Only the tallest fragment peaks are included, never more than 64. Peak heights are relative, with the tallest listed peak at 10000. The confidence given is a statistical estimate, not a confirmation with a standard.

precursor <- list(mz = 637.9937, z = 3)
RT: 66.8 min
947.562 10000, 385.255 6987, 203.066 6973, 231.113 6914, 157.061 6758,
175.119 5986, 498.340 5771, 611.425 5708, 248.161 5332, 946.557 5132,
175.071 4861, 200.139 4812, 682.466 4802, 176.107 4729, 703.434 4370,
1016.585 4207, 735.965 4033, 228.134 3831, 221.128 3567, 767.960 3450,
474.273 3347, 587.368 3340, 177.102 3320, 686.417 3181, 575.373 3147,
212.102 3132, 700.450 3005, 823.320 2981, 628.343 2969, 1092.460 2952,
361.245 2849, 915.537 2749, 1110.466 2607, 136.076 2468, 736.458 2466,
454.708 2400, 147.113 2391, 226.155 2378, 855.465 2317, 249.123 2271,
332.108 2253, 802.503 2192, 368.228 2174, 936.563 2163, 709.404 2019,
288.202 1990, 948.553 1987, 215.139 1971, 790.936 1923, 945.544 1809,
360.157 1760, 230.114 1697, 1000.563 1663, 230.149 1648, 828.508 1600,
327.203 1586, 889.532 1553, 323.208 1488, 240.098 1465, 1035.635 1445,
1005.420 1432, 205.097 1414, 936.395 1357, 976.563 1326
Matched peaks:
mz,ion
203.07,b2
248.16,y2
175.07,a2
703.43,y6
575.37,y5
823.32,b7
1092.46,b10-H2O
361.25,y3
1110.47,b10
136.08,imm(Y)
147.11,y1
855.47,y15++
332.11,b3
802.50,y7
709.40,y13++
790.94,y14++
230.15,y2-H2O
889.53,y8
1005.42,b9-H2O
936.40,b8
976.56,y9
Best hit: SDEYGRDLSSVQTLLTK
Confidence: 99%
Runners-up: n/a
Explained intensity: 29%
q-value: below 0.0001
Precursor neutral mass: 1910.959 Da
Residues whose order the peaks leave open: S1-D2, G5-D7, T13-L14
Apparently also in the isolation window: QETSQLLWIR [z=2] - y1 175.12, y2 288.20, y4 587.37, y5 700.45, y6 828.51, y7 915.54, y8 1016.59

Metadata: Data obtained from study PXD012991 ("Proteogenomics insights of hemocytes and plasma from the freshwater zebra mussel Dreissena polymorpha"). The sample was obtained from Dreissena polymorpha. Digest: trypsin. Acquisition instrument: Q Exactive.